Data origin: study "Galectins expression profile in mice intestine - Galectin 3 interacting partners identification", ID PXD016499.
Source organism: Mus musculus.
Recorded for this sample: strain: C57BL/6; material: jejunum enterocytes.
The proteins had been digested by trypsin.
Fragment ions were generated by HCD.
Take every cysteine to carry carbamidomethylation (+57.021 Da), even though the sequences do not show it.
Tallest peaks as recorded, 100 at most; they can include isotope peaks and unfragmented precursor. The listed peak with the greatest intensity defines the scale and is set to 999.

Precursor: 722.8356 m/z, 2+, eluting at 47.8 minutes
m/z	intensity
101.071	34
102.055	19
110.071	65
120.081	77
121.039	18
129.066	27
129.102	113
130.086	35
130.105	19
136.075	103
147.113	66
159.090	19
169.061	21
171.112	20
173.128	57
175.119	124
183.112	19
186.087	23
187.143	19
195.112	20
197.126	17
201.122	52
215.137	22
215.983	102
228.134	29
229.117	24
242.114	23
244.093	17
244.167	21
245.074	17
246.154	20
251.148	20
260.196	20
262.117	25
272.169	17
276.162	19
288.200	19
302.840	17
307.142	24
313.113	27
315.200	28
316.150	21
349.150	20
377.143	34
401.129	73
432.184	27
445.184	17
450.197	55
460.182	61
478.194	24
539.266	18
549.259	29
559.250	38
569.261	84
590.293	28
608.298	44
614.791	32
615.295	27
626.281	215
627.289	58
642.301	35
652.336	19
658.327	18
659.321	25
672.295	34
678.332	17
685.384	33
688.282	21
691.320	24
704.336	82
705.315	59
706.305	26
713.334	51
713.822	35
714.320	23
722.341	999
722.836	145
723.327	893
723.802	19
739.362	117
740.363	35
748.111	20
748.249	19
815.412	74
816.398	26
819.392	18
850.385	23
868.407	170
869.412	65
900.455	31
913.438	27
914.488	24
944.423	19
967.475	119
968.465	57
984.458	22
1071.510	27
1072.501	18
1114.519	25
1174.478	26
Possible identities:
- TN(deam)GGFVELGPCHR, probability 99%
Modifications: deamidation on N2
Chemical formula: C61H93N19O20S
Explained intensity: 30%
Cleavages seen: 7 of 12
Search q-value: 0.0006
Organism: Mus musculus
Observed mass: 1443.657 Da
Peak labels:
102.055 → immonium E
110.071 → immonium H
120.081 → immonium F
175.119 → y1
262.117 → int. GGF
313.113 → b4-H2O
377.143 → int. N(deam)GGF
450.197 → a5
460.182 → b5-H2O
478.194 → b5
549.259 → y9-NH3^2
559.250 → b6-H2O
569.261 → y4
614.791 → y11^2
615.295 → y11^2 13C
626.281 → y5
627.289 → y5 13C
688.282 → b7-H2O
706.305 → b7
713.822 → precursor-H2O^2
714.320 → precursor-H2O^2 13C
722.836 → precursor^2
739.362 → y6
740.363 → y6 13C
819.392 → b8
850.385 → y7-H2O
868.407 → y7
869.412 → y7 13C
967.475 → y8